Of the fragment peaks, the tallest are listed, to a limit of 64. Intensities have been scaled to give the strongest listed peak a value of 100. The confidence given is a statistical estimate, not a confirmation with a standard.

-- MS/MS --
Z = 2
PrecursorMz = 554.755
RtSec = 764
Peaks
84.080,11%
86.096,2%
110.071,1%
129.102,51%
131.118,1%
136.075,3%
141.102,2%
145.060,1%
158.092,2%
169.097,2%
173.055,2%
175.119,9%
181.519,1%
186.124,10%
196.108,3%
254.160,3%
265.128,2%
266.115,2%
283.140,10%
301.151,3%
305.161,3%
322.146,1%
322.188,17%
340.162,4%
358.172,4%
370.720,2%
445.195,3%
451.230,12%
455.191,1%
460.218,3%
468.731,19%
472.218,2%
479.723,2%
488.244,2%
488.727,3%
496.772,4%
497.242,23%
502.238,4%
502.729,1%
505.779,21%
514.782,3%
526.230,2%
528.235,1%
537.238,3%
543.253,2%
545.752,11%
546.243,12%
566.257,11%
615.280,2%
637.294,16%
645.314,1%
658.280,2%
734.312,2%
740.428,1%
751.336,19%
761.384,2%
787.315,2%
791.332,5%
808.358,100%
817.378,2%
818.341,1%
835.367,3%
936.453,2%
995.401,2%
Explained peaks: 84.080 -> K-NH3 immonium, 145.060 -> a2, 158.092 -> y1-NH3, 173.055 -> b2, 175.119 -> y1, 186.124 -> internal GK, 283.140 -> b3-H2O, 301.151 -> b3, 305.161 -> y2-NH3, 322.188 -> y2, 340.162 -> b4-H2O, 358.172 -> b4, 451.230 -> y3, 455.191 -> b5-NH3, 460.218 -> y8-NH3 2+, 468.731 -> y8 2+, 472.218 -> b5, 488.727 -> y9-NH3 2+, 497.242 -> y9 2+, 526.230 -> b6-NH3, 543.253 -> b6, 545.752 -> precursor-H2O 2+, 546.243 -> precursor-NH3 2+, 566.257 -> y4, 637.294 -> y5, 658.280 -> b7, 734.312 -> y6-NH3, 751.336 -> y6, 787.315 -> b8, 791.332 -> y7-NH3, 808.358 -> y7, 936.453 -> y8
Interpretation: DGKGNADEFR
Reliability: near certain
Also possible: none
Formula: C45H69N15O18 | Theoretical neutral mass: 1107.4945 Da | Backbone bonds with an ion: 9 of 9 | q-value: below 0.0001 | Neutral mass: 1107.495 Da | Stretches of unproven order: none

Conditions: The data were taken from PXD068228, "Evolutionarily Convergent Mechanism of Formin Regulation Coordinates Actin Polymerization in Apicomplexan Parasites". The origin of the sample is Toxoplasma gondii ME49. The study asks how formin 1 (FRM1) in Toxoplasma gondii is positioned at the parasite apex and regulated during the switch from intracellular replication to motility. Proteins bound to beads, likely co-purifying with FRM1, were identified by mass spectrometry; this revealed a complex with a protein methyltransferase. The sample: strain: ME49; extract: in-gel tryptic digest. Protein digestion was performed with trypsin. Spectra from Orbitrap Eclipse.